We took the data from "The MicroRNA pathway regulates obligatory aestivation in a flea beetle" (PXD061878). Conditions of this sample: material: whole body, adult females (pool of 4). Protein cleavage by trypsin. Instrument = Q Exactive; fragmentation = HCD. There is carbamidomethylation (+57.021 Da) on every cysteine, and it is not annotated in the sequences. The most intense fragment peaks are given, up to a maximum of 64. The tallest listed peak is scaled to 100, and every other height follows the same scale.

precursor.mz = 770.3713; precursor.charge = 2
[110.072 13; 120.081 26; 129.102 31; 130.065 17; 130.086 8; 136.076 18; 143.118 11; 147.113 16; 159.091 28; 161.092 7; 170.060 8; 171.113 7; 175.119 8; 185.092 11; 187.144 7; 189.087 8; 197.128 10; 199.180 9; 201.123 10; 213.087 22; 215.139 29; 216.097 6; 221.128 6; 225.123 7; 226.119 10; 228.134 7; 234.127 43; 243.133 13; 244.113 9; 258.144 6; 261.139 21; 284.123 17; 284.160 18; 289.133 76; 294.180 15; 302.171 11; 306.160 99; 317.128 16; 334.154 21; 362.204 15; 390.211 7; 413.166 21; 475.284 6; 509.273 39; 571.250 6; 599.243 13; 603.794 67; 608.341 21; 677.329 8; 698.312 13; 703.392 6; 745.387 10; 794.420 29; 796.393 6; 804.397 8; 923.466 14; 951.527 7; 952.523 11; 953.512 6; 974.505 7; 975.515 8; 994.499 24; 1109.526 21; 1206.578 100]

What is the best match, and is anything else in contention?
WFPDAEWVSQFK
P(correct): 0.90

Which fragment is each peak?
1206.578 (y10+), 306.160 (a2+), 603.794 (y10++), 509.273 (y4+), 129.102 (y1-H2O+), 794.420 (y6+), 159.091 (imm W), 120.081 (imm F), 994.499 (y8+), 213.087 (PD internal), 608.341 (y5+), 334.154 (b2+), 1109.526 (y9+), 413.166 (PDAE internal), 284.123 (PDA internal), 147.113 (y1+), 294.180 (y2+), 923.466 (y7+), 698.312 (PDAEWV internal), 599.243 (PDAEW internal), 185.092 (PD-CO internal), 677.329 (y11++), 130.086 (y1-NH3+), 216.097 (SQ internal)

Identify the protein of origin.
Complex I-49kD (PSYICH_LOCUS192, A0A9P0CHT5), residues 39 to 50.

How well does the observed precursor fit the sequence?
Taking 770.3670 as the calculated m/z, the error equals +5.6 ppm.